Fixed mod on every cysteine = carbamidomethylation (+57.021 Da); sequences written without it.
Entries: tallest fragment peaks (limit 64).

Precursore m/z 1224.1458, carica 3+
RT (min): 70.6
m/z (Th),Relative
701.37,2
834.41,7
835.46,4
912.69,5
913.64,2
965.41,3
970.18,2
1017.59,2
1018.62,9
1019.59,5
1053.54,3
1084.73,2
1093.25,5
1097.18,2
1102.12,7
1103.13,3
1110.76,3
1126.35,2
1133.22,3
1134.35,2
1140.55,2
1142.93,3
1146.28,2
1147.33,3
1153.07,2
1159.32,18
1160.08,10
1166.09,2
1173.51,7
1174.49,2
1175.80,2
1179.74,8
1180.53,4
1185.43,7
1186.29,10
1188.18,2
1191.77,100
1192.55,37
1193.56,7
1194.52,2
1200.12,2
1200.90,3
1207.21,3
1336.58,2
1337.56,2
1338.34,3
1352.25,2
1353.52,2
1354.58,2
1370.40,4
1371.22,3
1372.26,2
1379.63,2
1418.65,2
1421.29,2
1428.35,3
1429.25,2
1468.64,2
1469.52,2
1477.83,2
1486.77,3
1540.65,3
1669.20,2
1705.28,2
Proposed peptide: GPSSQEDES[+79.9663]GGLEDS[+79.9663]PDRGACSTPEMPQFESVK
Certainty: about even, 60%
Not ruled out: GPS[+79.9663]SQEDESGGLEDS[+79.9663]PDRGACSTPEMPQFESVK [less likely, 20%]; GPSS[+79.9663]QEDESGGLEDS[+79.9663]PDRGACSTPEMPQFESVK [less likely, 15%]
Positional isomers that this scan does not fully resolve.
Source protein: Band 4.1-like protein 1 (Epb41l1, Q9Z2H5) | Taxon: Mus musculus
Ions assigned (best match):
965.41  y8+
1379.63  y12+
912.69  y16++
970.18  y17++ +D
1018.62  y18++ +P
1102.12  y19++ +S[+79.9663]
1159.32  y20++ +D
1421.29  y25++
701.37  b7+
1468.64  b14+
1173.51  y10-H2O+
1126.35  b12-H3PO4+
1418.65  b27-H3PO4++
1191.77  parent-H3PO4+++
1469.52  b14+ isotope

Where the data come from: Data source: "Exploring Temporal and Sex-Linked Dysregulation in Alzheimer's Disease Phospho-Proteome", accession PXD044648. The sample originates from Mus musculus. Experimental condition: material: hippocampus; time: 9 months of age; extract: TiO2-enriched phosphopeptides. Digest: trypsin. Precursors were fragmented using CID; instrument: LTQ Orbitrap Elite. Fragment tolerance: 0.5 m/z.